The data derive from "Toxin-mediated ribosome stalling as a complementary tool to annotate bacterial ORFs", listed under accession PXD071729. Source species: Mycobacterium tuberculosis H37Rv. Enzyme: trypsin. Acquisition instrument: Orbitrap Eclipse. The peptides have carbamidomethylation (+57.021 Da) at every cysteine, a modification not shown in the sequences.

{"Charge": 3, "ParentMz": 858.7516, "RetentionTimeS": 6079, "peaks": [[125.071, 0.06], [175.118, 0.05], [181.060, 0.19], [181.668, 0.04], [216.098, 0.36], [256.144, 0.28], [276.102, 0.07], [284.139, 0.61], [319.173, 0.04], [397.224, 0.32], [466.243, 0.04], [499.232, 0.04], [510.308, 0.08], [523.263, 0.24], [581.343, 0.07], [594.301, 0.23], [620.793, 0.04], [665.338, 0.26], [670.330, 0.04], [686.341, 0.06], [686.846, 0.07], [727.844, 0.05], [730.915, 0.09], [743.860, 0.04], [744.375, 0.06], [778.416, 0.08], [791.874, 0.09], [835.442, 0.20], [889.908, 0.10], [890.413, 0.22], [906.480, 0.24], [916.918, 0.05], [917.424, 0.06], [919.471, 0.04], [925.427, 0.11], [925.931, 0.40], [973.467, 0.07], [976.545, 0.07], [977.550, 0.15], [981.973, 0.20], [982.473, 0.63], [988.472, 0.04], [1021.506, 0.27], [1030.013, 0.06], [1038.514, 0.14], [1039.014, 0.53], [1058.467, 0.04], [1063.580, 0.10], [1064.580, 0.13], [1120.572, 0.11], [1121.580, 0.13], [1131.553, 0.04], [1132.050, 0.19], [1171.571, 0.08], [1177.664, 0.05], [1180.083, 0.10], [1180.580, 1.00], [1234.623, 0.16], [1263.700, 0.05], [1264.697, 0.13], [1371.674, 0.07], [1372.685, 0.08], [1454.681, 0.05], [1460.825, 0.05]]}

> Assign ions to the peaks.
y_1 = 175.118 | b_2 = 216.098 | internal PW-CO = 256.144 | internal PW = 284.139 | y_3 = 319.173 | internal PWI = 397.224 | y_4 = 466.243 | b_4 = 499.232 | internal PWIL = 510.308 | y_5 = 523.263 | internal PWILA = 581.343 | y_6 = 594.301 | y_7 = 665.338 | y_14²⁺ = 686.341 | y_14²⁺ iso1 = 686.846 | b_12²⁺ = 727.844 | y_15²⁺ = 743.860 | y_8 = 778.416 | y_9 = 835.442 | y_17²⁺ = 889.908 | b_16-NH3²⁺ = 890.413 | y_10 = 906.480 | y_18-NH3²⁺ = 916.918 | y_18-NH3²⁺ iso1 = 917.424 | y_18²⁺ = 925.427 | y_19-NH3²⁺ = 973.467 | y_19²⁺ = 981.973 | b_18-NH3²⁺ = 982.473 | y_11 = 1021.506 | y_20-NH3²⁺ = 1030.013 | y_20²⁺ = 1038.514 | y_12 = 1120.572 | y_12 iso1 = 1121.580 | y_21²⁺ = 1131.553 | y_22-NH3²⁺ = 1171.571 | y_22²⁺ = 1180.083 | y_13 = 1234.623 | y_14 = 1371.674 | y_14 iso1 = 1372.685 | b_12 = 1454.681

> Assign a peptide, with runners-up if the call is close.
SQPWILAYEDHNVDAGLAAGFSGR
Certainty: 99%